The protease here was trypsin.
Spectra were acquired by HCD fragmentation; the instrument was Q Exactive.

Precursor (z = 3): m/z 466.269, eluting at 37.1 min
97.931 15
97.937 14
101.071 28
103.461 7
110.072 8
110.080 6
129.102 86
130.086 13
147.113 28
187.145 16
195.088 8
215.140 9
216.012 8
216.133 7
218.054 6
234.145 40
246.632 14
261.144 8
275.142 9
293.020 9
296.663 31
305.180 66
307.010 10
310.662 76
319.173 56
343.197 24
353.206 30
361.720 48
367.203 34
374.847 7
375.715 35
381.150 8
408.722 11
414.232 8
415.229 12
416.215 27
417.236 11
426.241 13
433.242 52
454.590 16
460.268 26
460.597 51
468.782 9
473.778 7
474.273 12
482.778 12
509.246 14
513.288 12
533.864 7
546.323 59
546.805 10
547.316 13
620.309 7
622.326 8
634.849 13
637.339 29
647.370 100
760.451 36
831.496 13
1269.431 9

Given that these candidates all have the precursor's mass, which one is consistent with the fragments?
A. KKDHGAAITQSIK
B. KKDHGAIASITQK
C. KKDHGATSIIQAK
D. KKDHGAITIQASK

D. Matched b and y ions stand at 8 for A, 10 for B, 8 for C and 17 for D.

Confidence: 99%
Labelled peaks:
mz,ion
647.370,y6
129.102,b2++
310.662,b6-NH3++
305.180,y3
546.323,y5
319.173,b6++
433.242,y4
460.597,prec-NH3+++
234.145,y2
760.451,y7
375.715,b7++
367.203,b7-NH3++
637.339,b6
101.071,imm(Q)
147.113,y1
416.215,y4-NH3
460.268,prec-H2O+++
343.197,int(TIQ)
187.145,int(IT-CO)
246.632,b4-NH3++
130.086,y1-NH3
831.496,y8
634.849,y12++
426.241,b8++
482.778,b9++
415.229,y4-H2O
513.288,y10++
474.273,b9-NH3++
417.236,b8-H2O++
546.805,b10++
215.140,int(IT)
275.142,b5-NH3++
110.072,imm(H)
195.088,int(HG)
414.232,int(TIQA)
381.150,int(DHGA)
473.778,b9-H2O++
216.133,y2-H2O
620.309,b6-NH3